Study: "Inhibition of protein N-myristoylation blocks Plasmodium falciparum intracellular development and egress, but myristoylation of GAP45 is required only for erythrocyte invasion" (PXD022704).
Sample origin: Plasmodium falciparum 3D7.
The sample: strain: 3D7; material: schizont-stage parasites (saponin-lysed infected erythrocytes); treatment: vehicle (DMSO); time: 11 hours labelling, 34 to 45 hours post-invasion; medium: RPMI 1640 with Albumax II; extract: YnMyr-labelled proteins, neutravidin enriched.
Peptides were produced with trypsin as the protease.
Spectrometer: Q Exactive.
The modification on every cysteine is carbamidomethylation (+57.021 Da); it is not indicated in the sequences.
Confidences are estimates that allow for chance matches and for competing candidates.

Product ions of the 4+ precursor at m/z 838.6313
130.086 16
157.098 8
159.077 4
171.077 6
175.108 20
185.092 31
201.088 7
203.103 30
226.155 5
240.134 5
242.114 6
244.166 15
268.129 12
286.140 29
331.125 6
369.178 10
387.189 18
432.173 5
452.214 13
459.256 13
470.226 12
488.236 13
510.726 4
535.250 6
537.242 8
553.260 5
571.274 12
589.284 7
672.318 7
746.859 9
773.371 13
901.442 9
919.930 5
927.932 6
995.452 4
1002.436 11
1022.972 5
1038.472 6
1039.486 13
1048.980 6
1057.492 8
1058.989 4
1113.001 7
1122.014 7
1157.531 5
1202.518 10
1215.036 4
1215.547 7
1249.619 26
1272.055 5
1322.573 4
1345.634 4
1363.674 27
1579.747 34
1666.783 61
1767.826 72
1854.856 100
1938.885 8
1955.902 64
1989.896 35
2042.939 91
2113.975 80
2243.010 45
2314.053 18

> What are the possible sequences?
  TTTTTTTTNDAEASTSTSSENPNHKNAETNPK (confidence 0.99)

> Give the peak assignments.
y1-NH3: 130.086
internal AS: 159.077
a2: 175.108
b2-H2O: 185.092
internal AE: 201.088
b2: 203.103
y2-H2O: 226.155
y2: 244.166
b3-H2O: 286.140
internal TND: 331.125
y7²⁺: 387.189
internal TTND: 432.173
y4: 459.256
b5-H2O: 488.236
y5-NH3: 571.274
b6-H2O: 589.284
y13²⁺: 746.859
y7: 773.371
y17²⁺: 927.932
y20-NH3²⁺: 1048.980
y20²⁺: 1057.492
y21-H2O²⁺: 1113.001
y21²⁺: 1122.014
y22²⁺: 1157.531
y23²⁺: 1215.036
y23²⁺ iso1: 1215.547
y11: 1249.619
y24²⁺: 1272.055
y12: 1363.674
y14: 1579.747
y15: 1666.783
y16: 1767.826
y17: 1854.856
y18-NH3: 1938.885
y18: 1955.902
y19: 2042.939
y20: 2113.975
y21: 2243.010
y22: 2314.053

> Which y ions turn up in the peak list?
y2, y4, y7, y11, y12, y13, y14, y15, y16, y17, y18, y19, y20, y21, y22, y23 and y24.